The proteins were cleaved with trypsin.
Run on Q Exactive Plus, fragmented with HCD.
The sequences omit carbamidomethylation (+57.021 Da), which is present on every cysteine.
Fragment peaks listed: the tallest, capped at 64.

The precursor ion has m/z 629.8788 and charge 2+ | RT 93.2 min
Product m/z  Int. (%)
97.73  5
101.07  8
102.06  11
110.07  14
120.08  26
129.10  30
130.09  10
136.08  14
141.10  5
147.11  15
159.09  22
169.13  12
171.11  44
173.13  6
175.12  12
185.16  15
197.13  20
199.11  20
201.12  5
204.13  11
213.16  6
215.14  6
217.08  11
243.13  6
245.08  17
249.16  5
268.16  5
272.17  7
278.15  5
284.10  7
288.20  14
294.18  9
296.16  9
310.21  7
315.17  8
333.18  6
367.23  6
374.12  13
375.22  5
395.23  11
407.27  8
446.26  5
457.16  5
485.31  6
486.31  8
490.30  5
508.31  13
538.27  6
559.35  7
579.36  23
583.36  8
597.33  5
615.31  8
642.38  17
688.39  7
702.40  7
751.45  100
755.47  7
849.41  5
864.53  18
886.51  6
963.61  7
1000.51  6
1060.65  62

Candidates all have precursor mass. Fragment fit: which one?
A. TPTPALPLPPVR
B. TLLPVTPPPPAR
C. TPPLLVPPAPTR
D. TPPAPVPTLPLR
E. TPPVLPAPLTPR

E, namely TPPVLPAPLTPR. Tally of matched b and y ions: 4 for A, 3 for B, 6 for C, 7 for D and 11 for E.

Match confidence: confident
Explained peaks:
int PV-CO 169.13
a2+ 171.11
y1+ 175.12
int VL-CO 185.16
int PV 197.13
b2+ 199.11
int VL 213.16
int LT 215.14
a3+ 268.16
y2+ 272.17
b3-H2O+ 278.15
int PPV 294.18
b3+ 296.16
int PVL 310.21
a4+ 367.23
b4+ 395.23
int PPVL 407.27
b5-H2O+ 490.30
b5+ 508.31
y11++ 579.36
y5+ 583.36
y7+ 751.45
y8+ 864.53
y10+ 1060.65
Apparently also in the isolation window: DEEMIGPILDK, 2+, precursor 630.31. Ions: y1+ 147.11, b2+ 245.08, b3+ 374.12, y3+ 375.22, y6+ 642.38, y7+ 755.47, y8+ 886.51